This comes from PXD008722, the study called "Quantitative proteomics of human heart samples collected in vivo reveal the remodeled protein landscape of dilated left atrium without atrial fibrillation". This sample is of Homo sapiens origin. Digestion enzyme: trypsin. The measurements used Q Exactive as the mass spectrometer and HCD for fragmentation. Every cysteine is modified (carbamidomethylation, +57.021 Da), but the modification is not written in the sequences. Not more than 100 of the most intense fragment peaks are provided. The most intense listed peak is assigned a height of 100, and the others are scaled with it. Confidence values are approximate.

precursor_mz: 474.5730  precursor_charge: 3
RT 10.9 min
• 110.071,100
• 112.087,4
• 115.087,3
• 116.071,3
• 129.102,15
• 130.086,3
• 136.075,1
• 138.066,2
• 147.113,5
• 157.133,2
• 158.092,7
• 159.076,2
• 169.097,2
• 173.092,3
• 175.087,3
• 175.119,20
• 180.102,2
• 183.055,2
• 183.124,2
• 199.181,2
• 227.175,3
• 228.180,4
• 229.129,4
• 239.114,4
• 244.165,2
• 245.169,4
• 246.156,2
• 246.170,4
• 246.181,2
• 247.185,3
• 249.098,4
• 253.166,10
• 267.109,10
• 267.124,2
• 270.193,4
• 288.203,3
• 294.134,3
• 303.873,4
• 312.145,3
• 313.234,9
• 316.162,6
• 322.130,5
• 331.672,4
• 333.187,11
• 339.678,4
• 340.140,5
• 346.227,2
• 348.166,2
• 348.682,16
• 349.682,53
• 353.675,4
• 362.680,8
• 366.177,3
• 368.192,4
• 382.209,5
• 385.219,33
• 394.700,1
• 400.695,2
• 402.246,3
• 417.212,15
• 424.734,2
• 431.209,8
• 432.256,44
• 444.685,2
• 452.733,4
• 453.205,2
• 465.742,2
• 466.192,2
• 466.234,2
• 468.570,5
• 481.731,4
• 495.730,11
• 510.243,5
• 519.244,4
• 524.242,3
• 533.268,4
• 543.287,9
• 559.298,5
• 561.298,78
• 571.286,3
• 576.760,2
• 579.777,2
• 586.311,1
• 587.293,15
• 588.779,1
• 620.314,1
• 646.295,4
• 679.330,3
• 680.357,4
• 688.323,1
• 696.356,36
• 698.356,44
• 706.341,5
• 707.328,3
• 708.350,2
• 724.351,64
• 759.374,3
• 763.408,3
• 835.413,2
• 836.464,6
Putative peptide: LRDW(+15.99)HHEVSAR
How sure: probable
Alternatives: none in contention
Modified residues: oxidation on W4 | Elemental formula: C61H92N22O18 | Calculated mass: 1420.6960 Da | Precursor mass error: +0.8 ppm | Share of listed intensity explained: 76% | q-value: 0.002 | Precursor neutral mass: 1420.697 Da
Annotated peaks:
imm. H: 110.071
y5: 561.298
b5: 724.351
y6^2+: 349.682
y6: 698.356
y4: 432.256
a5: 696.356
b3: 385.219
y1: 175.119
b4: 587.293
b7^2+: 495.730
y3: 333.187
int HE: 267.109
b2-NH3: 253.166
y5-H2O: 543.287
b6^2+: 431.209
b5^2+: 362.680
y1-NH3: 158.092
y3-NH3: 316.162
int W(+15.99)H: 340.140
y8-H2O^2+: 510.243
a4: 559.298
precursor-H2O^3+: 468.570
b5-H2O: 706.341
int HE-CO: 239.114
int HE-H2O: 249.098
b3-NH3: 368.192
b5-H2O^2+: 353.675
b2: 270.193
y10-NH3^2+: 646.295
y8^2+: 519.244
y2-NH3: 229.129
imm. R-NH3: 112.087
b5-NH3: 707.328
int W(+15.99)H-CO: 312.145
int HEV: 366.177
y7: 835.413
y9^2+: 576.760
int SA: 159.076
int HEV-H2O: 348.166
int HEVS: 453.205
b9-H2O^2+: 579.777
y2: 246.156
b9^2+: 588.779